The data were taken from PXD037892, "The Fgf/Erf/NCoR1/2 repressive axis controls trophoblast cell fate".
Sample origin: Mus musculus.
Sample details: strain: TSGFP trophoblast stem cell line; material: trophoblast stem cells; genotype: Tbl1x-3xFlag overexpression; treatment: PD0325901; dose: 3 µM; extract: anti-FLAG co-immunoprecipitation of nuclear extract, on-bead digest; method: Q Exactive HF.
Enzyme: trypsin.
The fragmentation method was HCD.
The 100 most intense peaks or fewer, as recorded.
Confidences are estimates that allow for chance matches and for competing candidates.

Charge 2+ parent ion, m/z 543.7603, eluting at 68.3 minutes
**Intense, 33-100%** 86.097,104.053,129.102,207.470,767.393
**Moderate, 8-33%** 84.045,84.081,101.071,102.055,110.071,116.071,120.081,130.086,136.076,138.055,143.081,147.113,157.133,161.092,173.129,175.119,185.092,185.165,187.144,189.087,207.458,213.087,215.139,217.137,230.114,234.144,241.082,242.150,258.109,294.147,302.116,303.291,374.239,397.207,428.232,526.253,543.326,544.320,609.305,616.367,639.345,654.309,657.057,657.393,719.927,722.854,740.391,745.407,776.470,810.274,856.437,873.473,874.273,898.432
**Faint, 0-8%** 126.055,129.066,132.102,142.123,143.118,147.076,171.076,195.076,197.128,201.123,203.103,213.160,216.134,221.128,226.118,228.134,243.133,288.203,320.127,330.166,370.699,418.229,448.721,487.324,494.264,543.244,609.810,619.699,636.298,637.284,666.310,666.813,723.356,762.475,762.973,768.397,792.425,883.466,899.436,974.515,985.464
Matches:
* TSMLQEYSK [99%]
Error: -0.2 ppm
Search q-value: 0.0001
Source protein: Zinc finger protein 281 (Znf281, Q99LI5)
Observed mass: 1085.506 Da
Ions assigned:
ion	m/z
immonium E-H2O	84.05
immonium K-NH3	84.08
immonium L/I	86.10
immonium Q	101.07
immonium E	102.06
immonium M	104.05
y1-H2O	129.10
y1-NH3	130.09
immonium Y	136.08
y1	147.11
a2	161.09
b2-H2O	171.08
b2	189.09
y2-H2O	216.13
y2	234.14
b3-H2O	302.12
b3	320.13
y3	397.21
y4	526.25
y5-H2O	636.30
y5-NH3	637.28
y5	654.31
y6	767.39
y6 iso1	768.40
y7	898.43
y7 iso1	899.44
y8	985.46
Another precursor seems to contribute: LTQEEINLK (2+, m/z 544.30): b2 215.14, y3 374.24, y4 487.32, y5 616.37, y6 745.41, y8 974.52